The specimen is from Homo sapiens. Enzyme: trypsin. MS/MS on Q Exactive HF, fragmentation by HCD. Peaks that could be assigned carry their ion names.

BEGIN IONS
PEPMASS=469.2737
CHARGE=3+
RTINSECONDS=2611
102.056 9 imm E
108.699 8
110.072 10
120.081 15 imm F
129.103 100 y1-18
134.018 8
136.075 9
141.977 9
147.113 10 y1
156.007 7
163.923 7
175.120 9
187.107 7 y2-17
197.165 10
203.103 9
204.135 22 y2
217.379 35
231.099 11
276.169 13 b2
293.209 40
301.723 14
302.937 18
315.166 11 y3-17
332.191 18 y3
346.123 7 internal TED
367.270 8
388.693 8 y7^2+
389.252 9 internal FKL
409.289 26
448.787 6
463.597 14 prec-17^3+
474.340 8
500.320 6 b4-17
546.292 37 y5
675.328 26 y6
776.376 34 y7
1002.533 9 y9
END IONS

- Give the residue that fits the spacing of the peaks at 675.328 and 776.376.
  That is a gap of 101.048, so it matches threonine (T) (residue mass 101.048).

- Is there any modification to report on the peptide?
  Nope.

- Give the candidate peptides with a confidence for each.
  KFKLITEDVQGK, 99%

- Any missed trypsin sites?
  After K1 and K3; 2 in total.

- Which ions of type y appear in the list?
  y1, y2, y3, y5, y6, y7 and y9.

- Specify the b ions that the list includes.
  b2.

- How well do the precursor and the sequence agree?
  Computed m/z 469.2732, giving +1.1 ppm error.